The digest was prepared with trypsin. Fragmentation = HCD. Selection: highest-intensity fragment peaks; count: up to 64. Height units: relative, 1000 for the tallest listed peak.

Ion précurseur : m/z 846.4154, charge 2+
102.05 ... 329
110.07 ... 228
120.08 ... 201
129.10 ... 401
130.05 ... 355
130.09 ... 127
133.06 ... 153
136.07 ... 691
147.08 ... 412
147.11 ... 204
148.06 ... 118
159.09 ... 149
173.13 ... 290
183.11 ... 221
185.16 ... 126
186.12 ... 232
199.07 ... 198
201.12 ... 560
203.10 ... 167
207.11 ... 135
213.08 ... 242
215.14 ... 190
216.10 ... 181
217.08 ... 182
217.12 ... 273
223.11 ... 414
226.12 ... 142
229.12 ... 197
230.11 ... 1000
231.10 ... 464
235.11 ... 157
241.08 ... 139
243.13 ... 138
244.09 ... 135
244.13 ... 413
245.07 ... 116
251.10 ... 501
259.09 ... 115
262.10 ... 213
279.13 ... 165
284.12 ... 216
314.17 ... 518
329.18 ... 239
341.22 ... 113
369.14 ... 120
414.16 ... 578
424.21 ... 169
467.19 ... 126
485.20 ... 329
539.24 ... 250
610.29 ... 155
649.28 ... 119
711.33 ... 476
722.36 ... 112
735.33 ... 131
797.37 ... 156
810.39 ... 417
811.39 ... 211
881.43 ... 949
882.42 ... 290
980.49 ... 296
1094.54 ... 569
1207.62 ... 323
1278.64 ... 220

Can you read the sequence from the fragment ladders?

Neutral mass 1690.816 Da (precursor m/z 846.4154, 2+).

The y series goes from the C-terminus, and its starting value is water plus a proton (19.018):
y1 147.11: +128.09 = K
y3 424.21: +277.10 = possibly N + Y (order not shown)
y4 539.24: +115.03 = D
y5 610.29: +71.05 = A
y6 711.33: +101.04 = T
y7 810.39: +99.06 = V
y8 881.43: +71.04 = A
y9 980.49: +99.06 = V
y10 1094.54: +114.05 = N
y11 1207.62: +113.08 = L/I
Whole peptide (MH+) minus the last y ion: 484.20 = residues not identified by this step

b fragments, read from the N-terminus, starting with one proton (1.007):
b2 251.10: +250.09 = possibly C + F, or S + Y (order not shown)
b3 414.16: +163.06 = Y
b4 485.20: +71.04 = A
b? 811.39: +326.19 = residues not identified by this step
b? 882.42: +71.03 = A

These singly charged ions give only part of the sequence: <250.09>YALNVAVTAD<277.10>K. Leu and Ile weigh the same, so both are written L.

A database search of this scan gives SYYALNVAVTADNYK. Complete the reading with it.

The gap of 250.09 is SY, calculated 250.095.
The gap of 277.10 is NY, calculated 277.106.
Its calculated mass is 1690.820 Da, and the precursor gives 1690.816.

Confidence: 0.99
Marked peaks: 129.10 y1-H2O, 130.09 y1-NH3, 136.07 Y immonium, 147.11 y1, 223.11 a2, 251.10 b2, 414.16 b3, 424.21 y3, 467.19 b4-H2O, 485.20 b4, 539.24 y4, 610.29 y5, 711.33 y6, 810.39 y7, 811.39 b7, 881.43 y8, 882.42 b8, 980.49 y9, 1094.54 y10, 1207.62 y11